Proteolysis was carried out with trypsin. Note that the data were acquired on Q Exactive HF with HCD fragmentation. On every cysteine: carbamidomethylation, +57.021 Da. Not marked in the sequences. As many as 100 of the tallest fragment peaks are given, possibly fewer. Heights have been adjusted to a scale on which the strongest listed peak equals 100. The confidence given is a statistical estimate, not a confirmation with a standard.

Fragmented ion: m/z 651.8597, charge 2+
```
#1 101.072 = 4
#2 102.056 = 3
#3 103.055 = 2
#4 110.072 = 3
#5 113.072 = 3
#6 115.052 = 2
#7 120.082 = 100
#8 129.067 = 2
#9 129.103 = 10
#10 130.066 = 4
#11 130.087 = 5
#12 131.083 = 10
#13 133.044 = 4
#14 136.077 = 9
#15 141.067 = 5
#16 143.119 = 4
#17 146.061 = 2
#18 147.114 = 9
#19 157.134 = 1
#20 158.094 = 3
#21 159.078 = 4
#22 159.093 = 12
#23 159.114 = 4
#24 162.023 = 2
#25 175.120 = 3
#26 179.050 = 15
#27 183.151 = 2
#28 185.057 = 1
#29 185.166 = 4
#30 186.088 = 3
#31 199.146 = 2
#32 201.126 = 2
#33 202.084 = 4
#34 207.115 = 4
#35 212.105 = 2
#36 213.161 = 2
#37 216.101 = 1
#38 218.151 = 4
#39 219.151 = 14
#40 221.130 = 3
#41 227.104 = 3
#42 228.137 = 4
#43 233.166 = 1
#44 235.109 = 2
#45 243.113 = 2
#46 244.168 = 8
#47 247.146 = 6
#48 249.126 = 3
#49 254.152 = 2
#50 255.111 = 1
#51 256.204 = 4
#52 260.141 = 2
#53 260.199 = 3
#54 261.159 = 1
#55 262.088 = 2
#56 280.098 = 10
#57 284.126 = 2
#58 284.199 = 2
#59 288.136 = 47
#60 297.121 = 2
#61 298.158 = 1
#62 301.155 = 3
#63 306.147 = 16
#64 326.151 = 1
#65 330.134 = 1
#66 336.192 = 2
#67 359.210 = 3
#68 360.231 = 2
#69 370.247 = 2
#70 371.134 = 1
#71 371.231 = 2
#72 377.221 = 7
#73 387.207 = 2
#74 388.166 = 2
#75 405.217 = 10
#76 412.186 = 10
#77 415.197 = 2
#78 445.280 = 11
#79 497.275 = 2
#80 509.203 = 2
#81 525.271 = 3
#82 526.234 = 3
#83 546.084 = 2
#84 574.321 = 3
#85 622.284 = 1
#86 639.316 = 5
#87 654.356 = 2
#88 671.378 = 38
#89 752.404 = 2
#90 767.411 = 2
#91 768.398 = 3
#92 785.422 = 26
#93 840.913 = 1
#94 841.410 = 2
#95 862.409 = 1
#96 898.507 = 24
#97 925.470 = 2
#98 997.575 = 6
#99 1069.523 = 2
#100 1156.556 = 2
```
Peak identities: 147.114 -> y1 +K, 260.199 -> y2 +I, 445.280 -> y4 +GQ, 574.321 -> y5 +E, 671.378 -> y6 +P, 336.192 -> y6(2+), 785.422 -> y7 +N, 898.507 -> y8 +I, 997.575 -> y9 +V, 159.078 -> b2 +GT, 306.147 -> b3 +F, 405.217 -> b4 +V, 129.103 -> y1-18, 130.087 -> y1-17, 370.247 -> y3-18, 371.231 -> y3-17, 654.356 -> y6-17, 767.411 -> y7-18, 768.398 -> y7-17, 141.067 -> b2-18, 288.136 -> b3-18, 387.207 -> b4-18, 841.410 -> b8-17, 131.083 -> a2, 377.221 -> a4, 158.094 -> internal GQ-28, 185.166 -> internal VI-28, 186.088 -> internal GQ, 212.105 -> internal NP, 213.161 -> internal VI, 219.151 -> internal FV-28, 221.130 -> internal TF-28, 227.104 -> internal PE, 228.137 -> internal IN, 247.146 -> internal FV, 249.126 -> internal TF, 284.126 -> internal PEG, 360.231 -> internal FVI, 412.186 -> internal PEGQ, 525.271 -> internal PEGQI, 101.072 -> imm(Q), 102.056 -> imm(E), 120.082 -> imm(F)
First choice: GTFVINPEGQIK
Match confidence: high, 99%
Next best: nothing close
Molecular formula: C59H95N15O18
Calculated mass: 1301.6980 Da
Error: +5.3 ppm
Share of listed intensity explained: 71%
Bonds covered: 9 of 11
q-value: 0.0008
Order not shown by the fragments: G1-T2, G9-Q10